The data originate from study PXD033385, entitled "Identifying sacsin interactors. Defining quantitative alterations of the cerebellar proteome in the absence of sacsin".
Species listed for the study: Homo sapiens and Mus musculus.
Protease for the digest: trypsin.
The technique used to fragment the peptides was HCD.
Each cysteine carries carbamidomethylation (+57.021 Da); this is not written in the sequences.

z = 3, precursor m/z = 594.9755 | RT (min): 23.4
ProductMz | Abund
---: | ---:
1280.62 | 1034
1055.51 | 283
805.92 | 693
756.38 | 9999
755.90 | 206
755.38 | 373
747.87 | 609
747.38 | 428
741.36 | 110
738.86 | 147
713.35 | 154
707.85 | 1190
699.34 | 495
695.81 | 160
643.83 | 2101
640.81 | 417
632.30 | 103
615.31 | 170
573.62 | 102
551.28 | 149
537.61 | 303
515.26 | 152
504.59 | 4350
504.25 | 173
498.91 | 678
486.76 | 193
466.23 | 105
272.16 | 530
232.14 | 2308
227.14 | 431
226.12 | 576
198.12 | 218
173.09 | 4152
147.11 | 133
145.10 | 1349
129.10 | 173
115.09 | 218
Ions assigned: y2 (232.14) | y5 (515.26) | y9²⁺ (486.76) | y10²⁺ (551.28) | y11²⁺ (615.31) | y12²⁺ (643.83) | y13²⁺ (707.85) | y14²⁺ (756.38) | y14³⁺ (504.59) | y15²⁺ (805.92) | y15³⁺ (537.61) | b2 (173.09) | b3 (272.16) | y7-NH3 (741.36) | y13-NH3²⁺ (699.34) | y14-H2O²⁺ (747.38) | y14-NH3²⁺ (747.87) | a2 (145.10) | internal PQ-CO (198.12) | internal PQ (226.12)
Sequence: TAVPQGQETLSRAPDGR
Conf.: firm
Molecular formula: C73H123N25O27; Calculated monoisotopic mass: 1781.9020 Da; Intensity explained: 86%; Protein: Ankyrin-2 (Ank2, Q8C8R3); Position in protein: 3324-3340; Neutral mass: 1781.905 Da